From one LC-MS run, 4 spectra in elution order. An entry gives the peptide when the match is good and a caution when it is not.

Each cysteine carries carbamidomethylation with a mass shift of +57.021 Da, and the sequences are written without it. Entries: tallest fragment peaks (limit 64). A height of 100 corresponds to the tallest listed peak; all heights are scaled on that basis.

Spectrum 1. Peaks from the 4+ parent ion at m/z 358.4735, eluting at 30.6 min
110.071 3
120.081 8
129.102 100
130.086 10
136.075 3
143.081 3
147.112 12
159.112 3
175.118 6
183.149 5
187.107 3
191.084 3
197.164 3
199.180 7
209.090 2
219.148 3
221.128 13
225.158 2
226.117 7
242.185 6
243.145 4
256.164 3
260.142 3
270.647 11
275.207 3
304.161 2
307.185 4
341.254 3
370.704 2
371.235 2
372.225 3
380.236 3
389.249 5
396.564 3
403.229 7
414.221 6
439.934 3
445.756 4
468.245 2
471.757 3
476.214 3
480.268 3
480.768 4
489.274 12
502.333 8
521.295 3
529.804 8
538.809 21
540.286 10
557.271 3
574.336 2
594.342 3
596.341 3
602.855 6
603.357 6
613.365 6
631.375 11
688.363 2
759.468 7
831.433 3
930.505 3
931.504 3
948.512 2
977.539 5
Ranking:
1. ILKVSMKELNKK [0.99]
Calculated monoisotopic mass: 1429.8691 Da
Mass error: -2.9 ppm
Interpreted peaks: 129.102 -> y1-H2O; 130.086 -> y1-NH3; 147.112 -> y1; 199.180 -> a2; 275.207 -> y2; 307.185 -> y5-H2O^2+; 341.254 -> int LKV; 371.235 -> y6-H2O^2+; 372.225 -> y3-NH3; 380.236 -> y6^2+; 389.249 -> y3; 439.934 -> y11^3+; 445.756 -> y7^2+; 476.214 -> int SMKE; 480.268 -> y8-H2O^2+; 489.274 -> y8^2+; 502.333 -> y4; 529.804 -> y9-H2O^2+; 538.809 -> y9^2+; 594.342 -> y10-NH3^2+; 602.855 -> y10^2+; 603.357 -> y10^2+ isotope; 613.365 -> y5-H2O; 631.375 -> y5; 759.468 -> y6; 977.539 -> y8

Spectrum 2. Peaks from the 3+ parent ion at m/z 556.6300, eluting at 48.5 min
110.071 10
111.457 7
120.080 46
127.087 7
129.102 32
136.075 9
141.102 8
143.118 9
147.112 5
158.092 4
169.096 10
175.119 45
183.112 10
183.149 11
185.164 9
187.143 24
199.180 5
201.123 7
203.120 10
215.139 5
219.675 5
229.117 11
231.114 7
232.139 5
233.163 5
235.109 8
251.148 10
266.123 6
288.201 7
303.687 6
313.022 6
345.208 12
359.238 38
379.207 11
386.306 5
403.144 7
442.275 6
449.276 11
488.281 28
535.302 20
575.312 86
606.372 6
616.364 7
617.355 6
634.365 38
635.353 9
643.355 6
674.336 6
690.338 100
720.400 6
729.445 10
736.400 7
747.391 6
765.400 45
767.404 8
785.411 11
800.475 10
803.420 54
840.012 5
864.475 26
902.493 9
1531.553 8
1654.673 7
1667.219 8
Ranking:
1. GVLHQVMVLDSEALR selected as M+1 [0.90]
Calculated monoisotopic mass: 1665.8872 Da
Interpreted peaks: 110.071 -> imm H; 129.102 -> a2; 158.092 -> y1-NH3; 175.119 -> y1; 201.123 -> int LD-CO; 203.120 -> int VM-CO; 229.117 -> int LD; 231.114 -> int VM; 251.148 -> int LH; 266.123 -> int HQ; 288.201 -> y2; 359.238 -> y3; 379.207 -> int LHQ; 403.144 -> int DSEA; 488.281 -> y4; 535.302 -> b5; 575.312 -> y5; 606.372 -> a6; 634.365 -> b6; 690.338 -> y6; 747.391 -> b7-H2O; 765.400 -> b7; 785.411 -> y7-H2O; 803.420 -> y7; 864.475 -> b8; 902.493 -> y8

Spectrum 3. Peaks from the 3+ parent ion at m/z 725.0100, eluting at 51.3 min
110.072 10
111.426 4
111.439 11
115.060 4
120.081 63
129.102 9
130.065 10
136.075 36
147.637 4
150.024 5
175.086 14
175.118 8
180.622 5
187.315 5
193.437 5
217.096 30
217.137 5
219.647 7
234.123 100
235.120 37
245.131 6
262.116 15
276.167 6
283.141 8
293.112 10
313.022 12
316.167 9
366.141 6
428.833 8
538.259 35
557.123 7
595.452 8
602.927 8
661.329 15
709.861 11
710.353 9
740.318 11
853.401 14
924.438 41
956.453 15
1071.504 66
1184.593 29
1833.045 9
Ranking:
1. NFYELSPHIFALSDEAYR selected as M+1 [0.65]
2. N[+0.9840]FYELSPHIFALSDEAYR [0.25]
The extra dalton could be deamidation or an isotope peak.
Interpreted peaks, assuming the first: 110.072 -> imm H; 120.081 -> imm F; 136.075 -> imm Y; 175.118 -> y1; 234.123 -> a2; 235.120 -> int PH; 262.116 -> b2; 293.112 -> int YE; 538.259 -> y4; 661.329 -> y11^2+; 709.861 -> y12^2+; 740.318 -> y6; 853.401 -> y7; 924.438 -> y8; 1071.504 -> y9; 1184.593 -> y10

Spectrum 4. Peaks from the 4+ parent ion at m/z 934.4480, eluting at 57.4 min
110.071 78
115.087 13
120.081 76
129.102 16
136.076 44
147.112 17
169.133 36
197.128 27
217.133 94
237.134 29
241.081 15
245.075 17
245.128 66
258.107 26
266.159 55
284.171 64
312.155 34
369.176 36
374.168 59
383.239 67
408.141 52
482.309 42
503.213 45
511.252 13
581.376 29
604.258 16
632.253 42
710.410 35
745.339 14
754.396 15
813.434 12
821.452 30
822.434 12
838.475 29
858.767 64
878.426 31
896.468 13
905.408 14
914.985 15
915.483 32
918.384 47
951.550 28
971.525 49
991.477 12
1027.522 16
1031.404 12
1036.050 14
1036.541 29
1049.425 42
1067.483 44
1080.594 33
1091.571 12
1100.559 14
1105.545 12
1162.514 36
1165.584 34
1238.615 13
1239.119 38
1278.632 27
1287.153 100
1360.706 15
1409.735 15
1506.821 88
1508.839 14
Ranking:
1. AADGPVDEYMLPFEEEIGQHPSLEELQEVVVHK [0.99]
Calculated monoisotopic mass: 3733.7822 Da
Mass error: -5.2 ppm
Interpreted peaks: 110.071 -> imm H; 115.087 -> a2; 120.081 -> imm F; 129.102 -> y1-H2O; 136.076 -> imm Y; 147.112 -> y1; 169.133 -> int PV-CO; 197.128 -> int PV; 217.133 -> int PF-CO; 237.134 -> int VH; 245.075 -> int DE; 245.128 -> int PF; 258.107 -> b3; 266.159 -> y2-H2O; 284.171 -> y2; 312.155 -> int PVD; 369.176 -> int DGPV; 374.168 -> int PFE; 383.239 -> y3; 408.141 -> int DEY; 482.309 -> y4; 503.213 -> int PFEE; 511.252 -> b6; 581.376 -> y5; 604.258 -> int PVDEY; 632.253 -> int PFEEE; 710.410 -> y6; 745.339 -> int PFEEEI; 813.434 -> y14-H2O^2+; 821.452 -> y7-NH3; 822.434 -> y14^2+; 838.475 -> y7; 914.985 -> y16^2+; 918.384 -> b9; 951.550 -> y8; 971.525 -> y17^2+; 1027.522 -> y18-NH3^2+; 1031.404 -> b10-H2O; 1036.050 -> y18^2+; 1049.425 -> b10; 1080.594 -> y9; 1091.571 -> y19-H2O^2+; 1100.559 -> y19^2+; 1162.514 -> b11; 1238.615 -> y21^2+; 1278.632 -> y22-NH3^2+; 1287.153 -> y22^2+; 1506.821 -> y13

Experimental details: Sample: Homo sapiens. Protease for the digest: trypsin. Fragmentation was done with HCD.